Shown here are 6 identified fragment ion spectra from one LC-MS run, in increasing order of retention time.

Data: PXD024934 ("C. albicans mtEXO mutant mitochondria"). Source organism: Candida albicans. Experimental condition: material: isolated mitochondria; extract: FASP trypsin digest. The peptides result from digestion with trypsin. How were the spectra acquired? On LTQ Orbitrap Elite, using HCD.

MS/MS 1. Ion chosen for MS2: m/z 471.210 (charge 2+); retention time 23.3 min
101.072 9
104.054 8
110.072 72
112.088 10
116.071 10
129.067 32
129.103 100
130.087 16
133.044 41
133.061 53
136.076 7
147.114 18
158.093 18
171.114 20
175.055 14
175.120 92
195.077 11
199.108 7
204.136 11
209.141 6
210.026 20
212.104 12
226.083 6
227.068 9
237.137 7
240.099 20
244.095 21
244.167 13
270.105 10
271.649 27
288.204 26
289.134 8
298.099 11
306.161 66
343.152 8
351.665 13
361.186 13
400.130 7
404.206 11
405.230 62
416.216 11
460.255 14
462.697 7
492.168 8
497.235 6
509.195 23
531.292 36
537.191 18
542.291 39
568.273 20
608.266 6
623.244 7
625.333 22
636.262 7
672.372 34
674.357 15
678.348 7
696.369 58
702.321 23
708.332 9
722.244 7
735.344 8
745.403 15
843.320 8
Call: [Gln->pyro-Glu]-QQC[Carbamidomethyl]HVMR
Confidence in the match: 99%
Molecular formula: C37H60N14O11S2 | From protein: Complex 1 LYR protein domain-containing protein (CAALFM_C100700WA, Q5ABD5)
Matched peaks: 101.07 imm(Q), 104.05 imm(M), 110.07 imm(H), 112.09 imm(R-NH3), 133.04 imm(C(cam)), 158.09 y1-NH3, 175.12 y1, 212.10 a2, 240.10 b2, 271.65 y4 2+, 289.13 y2-NH3, 306.16 y2, 343.15 y5-NH3 2+, 351.67 y5 2+, 400.13 b3, 405.23 y3, 462.70 prec-NH3 2+, 509.20 a4, 537.19 b4, 542.29 y4, 608.27 a5, 636.26 b5, 702.32 y5

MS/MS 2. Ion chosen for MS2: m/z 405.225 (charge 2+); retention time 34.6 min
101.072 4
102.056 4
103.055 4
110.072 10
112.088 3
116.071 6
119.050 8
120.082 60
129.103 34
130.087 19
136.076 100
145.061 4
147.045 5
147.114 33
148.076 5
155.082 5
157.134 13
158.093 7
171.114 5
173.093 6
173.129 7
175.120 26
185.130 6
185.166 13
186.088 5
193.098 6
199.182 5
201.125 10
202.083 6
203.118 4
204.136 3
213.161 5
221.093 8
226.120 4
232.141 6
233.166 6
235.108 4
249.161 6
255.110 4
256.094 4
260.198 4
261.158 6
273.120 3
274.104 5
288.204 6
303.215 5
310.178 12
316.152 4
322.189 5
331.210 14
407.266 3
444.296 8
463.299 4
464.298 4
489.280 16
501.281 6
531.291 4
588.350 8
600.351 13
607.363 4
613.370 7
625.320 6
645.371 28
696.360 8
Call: LASDIYK
Confidence in the match: 95%
Molecular formula: C37H60N8O12 | From protein: Mitochondrial thiamine pyrophosphate carrier 1 (MRS4, Q5A2T7)
Matched peaks: 129.10 y1-H2O, 130.09 y1-NH3, 136.08 imm(Y), 147.11 y1, 157.13 a2, 185.13 b2, 256.09 int. ASD-H2O, 274.10 int. ASD, 310.18 y2, 316.15 int. SDI, 625.32 y5, 696.36 y6

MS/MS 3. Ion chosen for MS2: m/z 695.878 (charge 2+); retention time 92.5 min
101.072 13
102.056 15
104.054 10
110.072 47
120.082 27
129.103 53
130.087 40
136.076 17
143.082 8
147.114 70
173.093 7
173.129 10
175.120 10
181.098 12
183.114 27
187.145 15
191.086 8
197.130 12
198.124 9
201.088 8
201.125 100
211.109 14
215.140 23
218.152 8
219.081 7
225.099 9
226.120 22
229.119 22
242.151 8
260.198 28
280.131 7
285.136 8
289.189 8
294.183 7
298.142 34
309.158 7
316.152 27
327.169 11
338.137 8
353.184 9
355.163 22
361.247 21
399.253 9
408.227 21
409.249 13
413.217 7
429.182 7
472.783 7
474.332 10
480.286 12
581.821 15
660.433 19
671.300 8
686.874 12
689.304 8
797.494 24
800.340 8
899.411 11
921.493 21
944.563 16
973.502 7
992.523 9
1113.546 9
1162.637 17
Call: EVSMFHSVITLK
Confidence in the match: 99%
Molecular formula: C63H103N15O18S | From protein: Dolichyl-phosphate-mannose--protein mannosyltransferase 2 (PMT2, Q5ADM9)
Matched peaks: 102.06 a1, 104.05 imm(M), 110.07 imm(H), 120.08 imm(F), 129.10 y1-H2O, 130.09 y1-NH3, 147.11 y1, 187.15 int. IT-CO, 191.09 int. SM-CO, 197.13 int. IT-H2O, 201.13 a2, 211.11 b2-H2O, 215.14 int. IT, 219.08 int. SM, 225.10 int. HS, 229.12 b2, 260.20 y2, 285.14 int. FH, 298.14 b3-H2O, 316.15 b3, 361.25 y3, 399.25 y7 2+, 429.18 b4-H2O, 472.78 y8 2+, 474.33 y4, 581.82 y10 2+, 660.43 y6, 686.87 prec-H2O 2+, 797.49 y7, 800.34 b7-H2O, 899.41 b8-H2O, 944.56 y8, 1113.55 b10-H2O, 1162.64 y10

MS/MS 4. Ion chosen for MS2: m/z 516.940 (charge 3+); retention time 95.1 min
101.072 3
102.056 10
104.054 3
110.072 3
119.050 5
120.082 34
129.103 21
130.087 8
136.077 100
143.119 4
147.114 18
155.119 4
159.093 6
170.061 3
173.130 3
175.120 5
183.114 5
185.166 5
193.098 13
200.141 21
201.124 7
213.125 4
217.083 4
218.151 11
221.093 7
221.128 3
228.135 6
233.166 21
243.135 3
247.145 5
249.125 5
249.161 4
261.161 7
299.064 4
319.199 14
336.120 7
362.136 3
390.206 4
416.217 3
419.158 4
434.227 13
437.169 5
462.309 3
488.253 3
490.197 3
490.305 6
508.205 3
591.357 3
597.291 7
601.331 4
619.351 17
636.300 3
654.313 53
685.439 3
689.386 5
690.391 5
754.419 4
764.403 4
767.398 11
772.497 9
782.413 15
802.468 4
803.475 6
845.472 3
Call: KTFIEYLGYDTAK
Confidence in the match: 99%
Molecular formula: C73H109N15O22 | From protein: Mitochondrial thiamine pyrophosphate carrier 1 (MIR1, Q5AP79)
Matched peaks: 102.06 imm(E), 120.08 imm(F), 129.10 y1-H2O, 130.09 y1-NH3, 136.08 imm(Y), 147.11 y1, 193.10 int. GY-CO, 200.14 y2-H2O, 201.12 y2-NH3, 213.13 b2-NH3, 217.08 int. DT, 218.15 y2, 221.09 int. GY, 221.13 int. TF-CO, 233.17 int. FI-CO, 243.14 int. IE, 249.13 int. TF, 261.16 int. FI, 319.20 y3, 336.12 int. GYD, 390.21 int. FIE, 416.22 y4-H2O, 434.23 y4, 437.17 int. GYDT, 462.31 a4, 490.31 b4, 591.36 a5, 597.29 y5, 619.35 b5, 636.30 y6-H2O, 654.31 y6, 754.42 a6, 764.40 b6-H2O, 767.40 y7, 782.41 b6

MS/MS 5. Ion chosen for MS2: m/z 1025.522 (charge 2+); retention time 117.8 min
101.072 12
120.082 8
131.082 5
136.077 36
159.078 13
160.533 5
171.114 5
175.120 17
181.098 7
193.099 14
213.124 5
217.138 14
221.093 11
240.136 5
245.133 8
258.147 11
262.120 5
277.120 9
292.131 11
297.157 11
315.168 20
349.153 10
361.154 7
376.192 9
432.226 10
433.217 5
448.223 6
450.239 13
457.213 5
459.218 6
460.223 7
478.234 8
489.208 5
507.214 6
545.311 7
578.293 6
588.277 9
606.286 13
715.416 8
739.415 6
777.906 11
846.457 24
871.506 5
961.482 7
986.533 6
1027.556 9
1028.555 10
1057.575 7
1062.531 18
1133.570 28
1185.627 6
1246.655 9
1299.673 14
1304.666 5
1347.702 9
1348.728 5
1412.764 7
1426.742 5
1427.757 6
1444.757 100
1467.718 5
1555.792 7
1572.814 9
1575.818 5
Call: MIETYINQADNLQEIVR
Confidence in the match: 99%
Molecular formula: C88H144N24O30S | From protein: Exportin (CRM1, A0A1D8PRR9)
Matched peaks: 101.07 imm(Q), 136.08 imm(Y), 175.12 y1, 217.14 a2, 245.13 b2, 457.21 b4-H2O, 871.51 y7, 986.53 y8, 1057.58 y9, 1185.63 y10, 1299.67 y11, 1412.76 y12, 1575.82 y13

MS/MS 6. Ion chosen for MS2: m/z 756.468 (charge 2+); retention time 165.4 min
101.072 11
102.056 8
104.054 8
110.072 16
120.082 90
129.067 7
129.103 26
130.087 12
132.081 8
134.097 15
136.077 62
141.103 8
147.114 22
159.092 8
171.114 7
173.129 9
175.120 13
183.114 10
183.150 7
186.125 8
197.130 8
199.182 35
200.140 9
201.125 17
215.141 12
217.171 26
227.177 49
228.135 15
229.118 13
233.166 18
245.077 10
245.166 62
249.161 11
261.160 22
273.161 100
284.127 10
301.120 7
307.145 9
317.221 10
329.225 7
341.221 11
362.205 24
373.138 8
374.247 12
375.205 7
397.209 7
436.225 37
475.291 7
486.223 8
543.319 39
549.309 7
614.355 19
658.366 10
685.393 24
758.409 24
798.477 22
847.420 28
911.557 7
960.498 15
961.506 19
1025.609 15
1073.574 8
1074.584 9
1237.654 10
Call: ILFLNLLAAPEGIK
Confidence in the match: 99%
Molecular formula: C73H122N16O18 | From protein: uracil phosphoribosyltransferase (FUR1, Q59QT3)
Matched peaks: 102.06 imm(E), 120.08 imm(F), 129.10 y1-H2O, 130.09 y1-NH3, 147.11 y1, 199.18 a2, 227.18 b2, 284.13 int. PEG, 317.22 y3, 341.22 int. LNL, 374.25 b3, 375.21 int. FLN, 397.21 int. PEGI, 543.32 y5, 614.36 y6, 685.39 y7, 798.48 y8, 911.56 y9, 1025.61 y10